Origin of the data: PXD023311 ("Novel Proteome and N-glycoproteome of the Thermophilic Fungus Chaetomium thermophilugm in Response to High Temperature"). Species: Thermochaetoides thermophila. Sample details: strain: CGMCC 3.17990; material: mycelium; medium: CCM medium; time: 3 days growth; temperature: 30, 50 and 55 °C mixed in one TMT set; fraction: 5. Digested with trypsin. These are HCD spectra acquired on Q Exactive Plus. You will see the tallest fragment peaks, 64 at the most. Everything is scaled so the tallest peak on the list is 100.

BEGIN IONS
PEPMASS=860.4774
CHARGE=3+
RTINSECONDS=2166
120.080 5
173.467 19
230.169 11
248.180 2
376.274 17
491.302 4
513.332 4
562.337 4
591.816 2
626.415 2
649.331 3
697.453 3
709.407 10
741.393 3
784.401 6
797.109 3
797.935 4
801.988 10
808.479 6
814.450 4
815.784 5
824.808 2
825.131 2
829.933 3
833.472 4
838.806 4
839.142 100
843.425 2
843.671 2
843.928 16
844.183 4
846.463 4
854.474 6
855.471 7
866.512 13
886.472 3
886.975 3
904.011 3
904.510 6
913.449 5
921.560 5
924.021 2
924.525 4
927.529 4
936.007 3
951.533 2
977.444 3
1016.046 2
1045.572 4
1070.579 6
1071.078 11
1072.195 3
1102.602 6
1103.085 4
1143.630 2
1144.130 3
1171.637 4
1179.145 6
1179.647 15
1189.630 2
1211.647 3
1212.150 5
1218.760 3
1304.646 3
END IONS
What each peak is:
m/z 376.274: y1
m/z 491.302: y2
m/z 562.337: y3
m/z 709.407: y4
m/z 808.479: y5
m/z 921.560: y6
m/z 1218.760: y9
m/z 801.988: y12++
m/z 866.512: y13++
m/z 924.021: y14++
m/z 1045.572: y16++
m/z 977.444: b6
m/z 829.933: b12++
m/z 886.472: b13++
m/z 936.007: b14++
m/z 784.401: b5-CH4SO
m/z 913.449: b6-CH4SO
m/z 839.142: precursor-CH4SO+++
m/z 854.474: precursor-H2O+++
m/z 120.080: immonium F
m/z 230.169: tag ion
m/z 886.975: b13++ 13C
m/z 924.525: y14++ 13C
Possible sequences:
* (tmt)-M(ox)LNEDELRDALLLVFAN(deam)K(tmt) (99%)
PTMs: a TMT 6/10/11-plex tag on the N-terminus, oxidation on M1, deamidation on N17 and a TMT 6/10/11-plex tag on K18
Organism: Chaetomium thermophilum